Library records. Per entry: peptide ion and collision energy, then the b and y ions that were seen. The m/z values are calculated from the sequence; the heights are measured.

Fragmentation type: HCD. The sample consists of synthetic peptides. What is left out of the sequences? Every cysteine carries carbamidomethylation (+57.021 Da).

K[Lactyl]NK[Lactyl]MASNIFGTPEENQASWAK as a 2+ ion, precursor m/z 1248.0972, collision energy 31
1691.802  1 y15
1691.795  1 b14
1577.759  4 y14
1464.675  32 y13
1336.657  6 b11
1317.607  26 y12
1260.585  20 y11
1159.538  96 y10
1046.486  2 b18++
1031.519  12 b8
933.442  18 y8
918.435  15 b7
846.405  2 y15++
846.401  2 b14++
804.400  18 y7
804.392  18 b6
789.383  3 y14++
717.360  28 b5
717.358  28 b12++
646.323  35 b4
562.298  24 y5
515.282  100 b3
404.229  6 y3
315.166  47 b2
218.150  31 y2
147.113  6 y1

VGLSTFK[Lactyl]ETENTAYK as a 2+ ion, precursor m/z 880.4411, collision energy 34
1490.701  20 y12
1403.669  29 y11
1302.621  57 y10
1155.553  100 y9
955.437  83 y8
826.394  75 y7
725.346  25 y6
596.304  34 y5
578.280  10 y9++
482.261  27 y4
381.213  28 y3
357.213  15 b4
310.176  47 y2
270.181  28 b3
157.097  23 b2
147.113  46 y1

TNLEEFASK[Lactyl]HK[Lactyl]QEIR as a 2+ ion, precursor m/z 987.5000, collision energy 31
1799.881  3 b14
1686.797  7 b13
1645.818  17 y12
1557.754  8 b12
1516.775  15 y11
1387.733  18 y10
1240.664  28 y9
1229.580  4 b10
1169.627  39 y8
1082.595  21 y7
936.976  4 y14++
892.405  7 b8
882.479  40 y6
879.955  21 y13++
823.413  24 y12++
805.373  8 b7
779.381  2 b12++
758.891  18 y11++
745.420  34 y5
734.336  9 b6
694.370  15 y10++
587.267  19 b5
545.304  25 y4
458.225  7 b4
417.246  24 y3
329.182  31 b3
288.203  34 y2
216.098  87 b2
175.119  100 y1

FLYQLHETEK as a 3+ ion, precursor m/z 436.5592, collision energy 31
1047.510  10 y8
1032.515  1 b8
884.447  22 y7
756.389  79 y6
643.305  57 y5
580.801  27 y9++
552.282  1 b4
524.259  100 y8++
506.246  25 y4
442.727  14 y7++
424.223  1 b3
378.698  10 y6++
377.203  26 y3
322.156  12 y5++
276.155  10 y2
261.160  26 b2
147.113  38 y1

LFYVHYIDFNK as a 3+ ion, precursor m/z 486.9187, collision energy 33
1035.526  12 y8
936.457  56 y7
799.398  94 y6
673.332  18 y10++
636.335  38 y5
523.251  46 y4
518.267  14 y8++
468.732  100 y7++
408.224  58 y3
400.203  69 y6++
261.160  49 b2
261.156  49 y2
147.113  56 y1

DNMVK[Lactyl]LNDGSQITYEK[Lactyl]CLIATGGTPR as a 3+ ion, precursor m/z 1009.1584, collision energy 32
2024.012  1 y18
1780.806  1 b15
1638.816  1 y14
1488.700  1 b13
1387.652  5 b12
1327.128  2 b23++
1274.568  3 b11
1184.064  2 b19++
1146.510  1 b10
1070.980  2 b17++
1070.023  1 y19++
1002.456  5 b8
887.429  9 b7
885.515  24 y9
819.911  1 y14++
772.431  57 y8
687.856  100 y12++
660.302  59 b5
659.347  100 y7
637.788  1 b11++
588.310  51 y6
501.732  1 b8++
487.262  56 y5
460.186  27 b4
430.241  13 y4
373.219  9 y3
361.118  51 b3
272.172  59 y2
230.077  33 b2
175.119  10 y1

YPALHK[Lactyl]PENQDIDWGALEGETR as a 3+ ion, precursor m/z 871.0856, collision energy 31
1907.892  1 b16
1603.735  1 y14
1593.754  1 b13
1489.692  1 y13
1365.643  1 b11
1361.633  10 y12
1246.606  3 y11
1140.548  1 y19++
1133.522  60 y10
1122.558  1 b9
1018.495  50 y9
1008.515  21 b8
890.420  1 b14++
832.416  100 y8
797.381  1 b13++
782.420  43 b6
775.394  37 y7
704.357  40 y6
683.325  10 b11++
591.273  37 y5
582.303  11 b5
567.265  5 y10++
509.751  4 y9++
504.761  5 b8++
462.231  48 y4
445.245  2 b4
405.209  2 y3
388.201  1 y7++
332.160  7 b3
276.167  26 y2
261.123  10 b2
175.119  26 y1

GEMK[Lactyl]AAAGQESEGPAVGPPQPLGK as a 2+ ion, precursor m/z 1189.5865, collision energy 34
1462.754  12 y15
1117.636  18 y12
1060.615  17 y11
892.525  17 y9
793.457  100 y8
736.435  69 y7
660.302  11 b6
639.382  14 y6
631.272  40 b12++
414.271  76 y4
147.113  16 y1

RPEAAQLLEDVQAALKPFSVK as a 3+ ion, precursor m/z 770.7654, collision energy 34
1222.643  28 b11
1123.574  100 b10
1088.646  40 y10
1008.547  20 b9
960.588  46 y9
889.551  31 y8
879.505  33 b8
818.513  18 y7
766.421  88 b7
711.373  19 b13++
705.429  23 y6
653.337  67 b6
577.334  94 y5
562.291  42 b10++
525.278  14 b5
480.282  15 y4
454.241  8 b4
440.256  33 b8++
383.714  35 b7++
383.204  7 b3
333.213  11 y3
327.172  18 b6++
263.143  6 b5++
246.181  8 y2
147.113  41 y1